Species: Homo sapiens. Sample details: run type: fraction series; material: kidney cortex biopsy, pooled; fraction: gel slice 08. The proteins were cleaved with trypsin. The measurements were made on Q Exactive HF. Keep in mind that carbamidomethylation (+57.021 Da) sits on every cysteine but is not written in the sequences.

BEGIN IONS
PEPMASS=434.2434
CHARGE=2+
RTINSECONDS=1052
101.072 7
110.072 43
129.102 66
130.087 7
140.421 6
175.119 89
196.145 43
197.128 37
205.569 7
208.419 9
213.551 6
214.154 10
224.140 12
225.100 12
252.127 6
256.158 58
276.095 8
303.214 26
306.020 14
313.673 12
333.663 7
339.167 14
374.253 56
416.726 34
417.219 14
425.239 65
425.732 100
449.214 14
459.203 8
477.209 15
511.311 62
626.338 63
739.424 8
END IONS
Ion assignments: a1 (101.072); imm. H (110.072); y1 (175.119); a2 (214.154); b2-H2O (224.140); y4 2+ (256.158); y2 (303.214); y5 2+ (313.673); b3-H2O (339.167); y3 (374.253); prec-H2O 2+ (425.239); prec-NH3 2+ (425.732); b4-NH3 (477.209); y4 (511.311); y5 (626.338); y6 (739.424)
First choice: QLDHAKR
Chance of being right: 99%
Formula: C36H62N14O11
Precursor error: -0.0 ppm
Explained intensity: 68%
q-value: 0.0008
Source protein: Vacuolar protein sorting-associated protein 53 homolog (VPS53, Q5VIR6)
Protein positions: 134-140
Organism: Homo sapiens
Neutral mass: 866.472 Da